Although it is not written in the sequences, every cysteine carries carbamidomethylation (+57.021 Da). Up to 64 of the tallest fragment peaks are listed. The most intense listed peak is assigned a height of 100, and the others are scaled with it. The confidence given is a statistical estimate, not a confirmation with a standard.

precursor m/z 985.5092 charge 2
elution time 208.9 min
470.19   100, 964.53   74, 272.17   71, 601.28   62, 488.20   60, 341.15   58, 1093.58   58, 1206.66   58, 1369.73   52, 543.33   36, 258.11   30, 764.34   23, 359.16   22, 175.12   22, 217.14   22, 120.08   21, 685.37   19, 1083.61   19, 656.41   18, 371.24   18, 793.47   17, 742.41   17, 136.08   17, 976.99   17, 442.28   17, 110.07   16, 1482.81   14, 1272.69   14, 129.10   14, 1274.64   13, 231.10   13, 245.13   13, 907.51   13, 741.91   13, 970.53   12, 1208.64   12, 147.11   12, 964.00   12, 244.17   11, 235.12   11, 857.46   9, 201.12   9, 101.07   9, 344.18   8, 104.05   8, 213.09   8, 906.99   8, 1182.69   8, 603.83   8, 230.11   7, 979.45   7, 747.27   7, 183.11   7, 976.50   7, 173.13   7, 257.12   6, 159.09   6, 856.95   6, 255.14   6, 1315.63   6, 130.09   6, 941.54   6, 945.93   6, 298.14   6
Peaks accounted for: 175.12: y1 +R, 272.17: y2 +P, 371.24: y3 +V, 442.28: y4 +A, 543.33: y5 +T, 656.41: y6 +L, 793.47: y7 +H, 907.51: y8 +N, 964.53: y9 +G, 1093.58: y10 +E, 1206.66: y11 +L, 603.83: y11(2+), 1369.73: y12 +Y, 685.37: y12(2+), 1482.81: y13 +L, 741.91: y13(2+), 856.95: y15(2+) +TE, 258.11: b2 +[+43.0058]-DV, 359.16: b3 +T, 488.20: b4 +E, 601.28: b5 +L, 764.34: b6 +Y, 255.14: y2-NH3, 341.15: b3-H2O, 470.19: b4-H2O, 230.11: a2, 976.50: precursor-H2O(2+), 976.99: precursor-NH3(2+), 173.13: int(VT-CO), 183.11: int(VT-H2O), 201.12: int(VT), 213.09: int(TE-H2O), 231.10: int(TE), 344.18: int(TEL), 110.07: immonium H, 136.08: immonium Y, 742.41: y13(2+) isotope, 857.46: y15(2+) isotope
Ranked matches:
1) [+43.0058]-DVTELYLEGNHLTAVPR: 0.99
Mods: carbamylation on the N-terminus; Mass error: +6.8 ppm; Bond coverage: 15 of 16; Organism: Homo sapiens; Measured neutral mass: 1969.004 Da; Order not shown by the fragments: D1-V2

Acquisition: Sampled organism(s): Homo sapiens. Experimental condition: material: cell line; strain: KURAMOCHI. enzyme=trypsin. Fragmentation mode: HCD.